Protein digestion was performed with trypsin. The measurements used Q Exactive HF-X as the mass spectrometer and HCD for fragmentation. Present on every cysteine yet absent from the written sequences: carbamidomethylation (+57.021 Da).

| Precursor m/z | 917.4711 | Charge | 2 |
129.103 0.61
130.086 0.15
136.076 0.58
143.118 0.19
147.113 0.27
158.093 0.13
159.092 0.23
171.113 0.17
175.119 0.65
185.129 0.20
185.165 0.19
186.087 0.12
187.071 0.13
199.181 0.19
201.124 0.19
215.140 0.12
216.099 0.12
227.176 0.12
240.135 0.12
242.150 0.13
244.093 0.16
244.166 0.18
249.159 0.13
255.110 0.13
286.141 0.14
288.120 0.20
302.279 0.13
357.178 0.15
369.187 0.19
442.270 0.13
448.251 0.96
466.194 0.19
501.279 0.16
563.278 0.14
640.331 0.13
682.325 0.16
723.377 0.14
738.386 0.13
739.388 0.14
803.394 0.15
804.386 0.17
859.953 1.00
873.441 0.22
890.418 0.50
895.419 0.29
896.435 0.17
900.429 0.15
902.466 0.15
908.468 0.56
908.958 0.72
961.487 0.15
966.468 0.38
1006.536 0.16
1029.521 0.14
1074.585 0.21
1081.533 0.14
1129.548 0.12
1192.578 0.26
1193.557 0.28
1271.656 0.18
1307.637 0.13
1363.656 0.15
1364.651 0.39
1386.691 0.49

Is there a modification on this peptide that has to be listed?
Nope.

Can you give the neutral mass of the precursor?
With 1.00728 as the proton mass, (m/z − 1.00728) × 2 = 1832.928 Da.

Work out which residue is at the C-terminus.
Residue: arginine (R).

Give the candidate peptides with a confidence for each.
1. DRSSNSILGVLEDVSSR	very high, 99%

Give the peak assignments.
158.093  y1-NH3+
175.119  y1+
255.110  b2-NH3+
448.251  y4+
563.278  y5+
738.386  y14++
859.953  y16++
873.441  b8+
908.468  prec-H2O++
908.958  prec-NH3++
961.487  y9+
1029.521  b10+
1074.585  y10+
1271.656  b12+
1386.691  b13+

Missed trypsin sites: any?
After R2; 1 in total.

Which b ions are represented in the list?
b8, b10, b12 and b13.